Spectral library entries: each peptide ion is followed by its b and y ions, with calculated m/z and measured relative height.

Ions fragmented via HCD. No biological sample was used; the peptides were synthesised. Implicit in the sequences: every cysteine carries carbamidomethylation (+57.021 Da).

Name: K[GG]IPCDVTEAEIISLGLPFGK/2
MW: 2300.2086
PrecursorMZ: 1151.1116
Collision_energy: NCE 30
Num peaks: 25
204.134 11 y2
351.203 5 y3
356.229 56 b2
448.255 100 y4
561.340 9 y5
618.361 29 y6
728.340 3 b5
731.445 11 y7
818.477 42 y8
827.408 5 b6
928.456 2 b7
931.561 24 y9
973.501 87 y18(2+)
1044.645 16 y10
1057.498 3 b8
1128.535 18 b9
1173.688 13 y11
1244.725 18 y12
1257.578 3 b10
1370.662 4 b11
1373.767 12 y13
1474.815 17 y14
1573.884 6 y15
1688.911 5 y16
1945.994 28 y18

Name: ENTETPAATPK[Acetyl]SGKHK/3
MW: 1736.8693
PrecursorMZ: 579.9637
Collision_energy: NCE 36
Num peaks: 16
147.113 11 y1
244.093 8 b2
284.172 17 y2
412.243 17 y7(2+)
462.767 10 y8(2+)
469.288 4 y4
498.285 12 y9(2+)
556.320 19 y5
582.330 54 y11(2+)
632.854 19 y12(2+)
726.426 6 y6
823.478 100 y7
924.526 23 y8
995.563 20 y9
1066.600 11 y10
1163.653 14 y11

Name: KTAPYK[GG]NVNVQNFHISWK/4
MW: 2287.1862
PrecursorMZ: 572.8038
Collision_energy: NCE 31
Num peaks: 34
147.113 70 y1
230.150 14 b2
301.187 48 b3
333.192 14 y2
335.687 13 y5(2+)
398.240 19 b4
402.224 14 b6(2+)
409.221 11 y6(2+)
420.224 60 y3
459.246 30 b7(2+)
466.243 14 y7(2+)
508.780 11 b8(2+)
530.272 35 y8(2+)
533.308 51 y4
540.283 25 b13(3+)
561.303 40 b5
576.637 11 y13(3+)
579.806 57 y9(2+)
615.336 14 b10(2+)
636.828 100 y10(2+)
663.343 56 y15(3+)
670.367 43 y5
686.362 54 y11(2+)
687.022 16 y16(3+)
736.386 13 b12(2+)
743.383 35 y12(2+)
803.441 33 b6
809.920 33 b13(2+)
817.436 29 y6
917.484 14 b7
931.478 57 y7
994.510 16 y15(2+)
1059.537 54 y8
1158.605 13 y9

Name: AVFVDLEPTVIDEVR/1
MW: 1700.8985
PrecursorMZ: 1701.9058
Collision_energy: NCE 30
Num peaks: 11
175.119 10 y1
274.187 21 y2
403.230 60 y3
518.257 4 y4
532.277 2 b5
730.409 4 y6
774.403 6 b7
928.510 64 y8
1057.552 4 y9
1170.636 100 y10
1285.663 5 y11

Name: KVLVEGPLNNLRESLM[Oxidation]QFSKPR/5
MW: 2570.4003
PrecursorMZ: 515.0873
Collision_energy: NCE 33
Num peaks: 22
175.119 70 y1
228.171 7 b2
272.172 41 y2
285.186 8 b5(2+)
317.687 12 y5(2+)
341.255 40 b3
400.267 9 y3
440.323 100 b4
455.234 10 y7(2+)
503.273 12 y12(3+)
541.287 8 y13(3+)
569.366 16 b5
579.302 73 y14(3+)
616.996 46 y15(3+)
626.387 49 b6
634.367 60 y5
649.347 34 y16(3+)
668.355 28 y17(3+)
762.426 43 y6
811.428 19 y13(2+)
868.449 36 y14(2+)
924.991 12 y15(2+)